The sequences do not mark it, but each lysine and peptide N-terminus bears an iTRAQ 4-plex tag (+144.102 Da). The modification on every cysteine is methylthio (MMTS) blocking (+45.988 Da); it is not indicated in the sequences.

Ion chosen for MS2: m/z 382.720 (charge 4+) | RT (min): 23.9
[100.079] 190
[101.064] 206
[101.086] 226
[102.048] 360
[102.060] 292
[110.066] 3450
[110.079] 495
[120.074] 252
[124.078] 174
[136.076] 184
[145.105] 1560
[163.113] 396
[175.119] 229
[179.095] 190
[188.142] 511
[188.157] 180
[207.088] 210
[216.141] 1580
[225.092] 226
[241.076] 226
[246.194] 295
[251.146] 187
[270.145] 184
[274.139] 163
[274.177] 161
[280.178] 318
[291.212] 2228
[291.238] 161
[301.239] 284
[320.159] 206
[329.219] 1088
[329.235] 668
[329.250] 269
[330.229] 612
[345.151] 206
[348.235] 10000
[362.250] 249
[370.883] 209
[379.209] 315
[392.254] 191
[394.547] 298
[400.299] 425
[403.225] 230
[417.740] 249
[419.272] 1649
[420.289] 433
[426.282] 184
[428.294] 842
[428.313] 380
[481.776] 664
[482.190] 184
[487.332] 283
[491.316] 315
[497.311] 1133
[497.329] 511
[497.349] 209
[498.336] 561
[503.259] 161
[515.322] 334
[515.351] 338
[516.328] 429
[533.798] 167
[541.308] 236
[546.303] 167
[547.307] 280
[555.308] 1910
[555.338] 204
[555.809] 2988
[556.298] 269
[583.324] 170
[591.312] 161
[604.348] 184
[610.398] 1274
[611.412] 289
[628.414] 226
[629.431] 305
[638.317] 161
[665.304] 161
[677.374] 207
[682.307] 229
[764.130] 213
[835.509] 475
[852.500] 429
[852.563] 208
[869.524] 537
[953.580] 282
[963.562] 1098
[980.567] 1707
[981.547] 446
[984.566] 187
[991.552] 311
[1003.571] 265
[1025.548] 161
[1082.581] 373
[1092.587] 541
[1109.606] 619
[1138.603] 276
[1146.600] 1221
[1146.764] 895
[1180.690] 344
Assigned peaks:
y(2)	348.235
y(1)	291.212
b(9)(2+)	555.308
b(8)	980.567
y(3)	419.272
b(5)-H2O	610.398
b(3)	428.294
b(2)	329.235
b(8)-H2O(2+)	481.776
b(9)	1109.606
b(9)-NH3	1092.587
b(4)-H2O	497.329
b(7)	852.500
a(3)	400.299
y(9)-H2O	1082.581
b(4)	515.322
a(2)	301.239
a(4)	487.332
b(5)	628.414
b(9)-H2O(2+)	546.303
y(10)-H2O(2+)	591.312
Best hit: ALVSIHSQEAGK (confidence 99%)
Mods: only the fixed ones | Formula: C61[13C]6H114N18[15N]2O20 | Intensity explained: 43% | Bond coverage: 9 of 11 | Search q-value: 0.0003 | Measured neutral mass: 1526.851 Da

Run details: The sample material stems from Arabidopsis thaliana. Recorded for this sample: material: root; fraction: SCX fraction 48. enzyme=trypsin. Data were collected on TripleTOF 5600.